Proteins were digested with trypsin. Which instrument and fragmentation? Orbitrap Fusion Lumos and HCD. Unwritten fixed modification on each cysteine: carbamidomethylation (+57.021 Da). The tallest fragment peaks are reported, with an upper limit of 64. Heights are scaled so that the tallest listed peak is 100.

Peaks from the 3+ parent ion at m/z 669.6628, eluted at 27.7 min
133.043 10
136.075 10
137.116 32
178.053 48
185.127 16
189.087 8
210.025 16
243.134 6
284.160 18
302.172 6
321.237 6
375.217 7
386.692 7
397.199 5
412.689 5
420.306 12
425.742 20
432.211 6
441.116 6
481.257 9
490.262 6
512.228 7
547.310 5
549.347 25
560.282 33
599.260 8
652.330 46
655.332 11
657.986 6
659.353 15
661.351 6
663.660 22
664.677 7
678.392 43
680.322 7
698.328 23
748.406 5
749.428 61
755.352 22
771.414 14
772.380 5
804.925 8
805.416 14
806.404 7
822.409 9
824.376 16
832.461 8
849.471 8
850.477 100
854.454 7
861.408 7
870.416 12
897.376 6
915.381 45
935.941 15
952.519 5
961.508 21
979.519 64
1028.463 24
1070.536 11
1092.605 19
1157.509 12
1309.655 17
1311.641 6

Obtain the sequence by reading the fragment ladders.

In neutral form, the 3+ precursor at m/z 669.6628 has a mass of 2005.967 Da.

The y ions, taken from the C-terminus, build up from water plus a proton (19.018):
y1 185.127: +166.109 = R(+10.01)
y2 321.237: +136.110 = K(+8.01)
y3 420.306: +99.069 = V
y4 549.347: +129.041 = E
y5 678.392: +129.045 = E
y6 749.428: +71.036 = A
y7 850.477: +101.049 = T
y8 979.519: +129.042 = E
y9 1092.605: +113.086 = L/I
y11 1309.655: +217.050 = possibly C(+57.02) + G
Difference between MH+ and the last y ion: 697.32 = residues not identified by this step

b ions in order from the N-terminus, measured from a proton (1.007):
b? 397.199: +396.192 = residues not identified by this step
b? 512.228: +115.029 = D
b? 599.260: +87.032 = S
b? 698.328: +99.068 = V
b? 755.352: +57.024 = G
b? 915.381: +160.029 = C(+57.02)
b? 1028.463: +113.082 = L/I
b? 1157.509: +129.046 = E

What the steps support is {396.192}DSVGCLETAEEVK[Label:13C(6)15N(2)]R[Label:13C(6)15N(4)]; they leave the rest open. Any L could be I.

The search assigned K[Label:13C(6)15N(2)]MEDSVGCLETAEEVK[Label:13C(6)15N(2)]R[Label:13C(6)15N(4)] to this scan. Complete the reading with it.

396.192: K[Label:13C(6)15N(2)]ME, 396.192 by calculation
The whole peptide comes to 2005.966 Da, against 2005.967 measured.

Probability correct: 99%
Interpreted peaks:
850.477,y7
979.519,y8
749.428,y6
915.381,b8
678.392,y5
549.347,y4
1028.463,b9
698.328,b6
755.352,b7
663.660,prec-H2O^3
961.508,y8-H2O
425.742,y7^2
1092.605,y9
1309.655,y11
185.127,y1
935.941,y16^2
420.306,y3
870.416,y15^2
1157.509,b10
655.332,y11^2
133.043,immonium C(cam)
481.257,y8-H2O^2
599.260,b5
832.461,y7-H2O
375.217,y6^2
512.228,b4
680.322,b6-H2O
861.408,y15-H2O^2
490.262,y8^2
243.134,int. LE
321.237,y2
897.376,b8-H2O
397.199,b3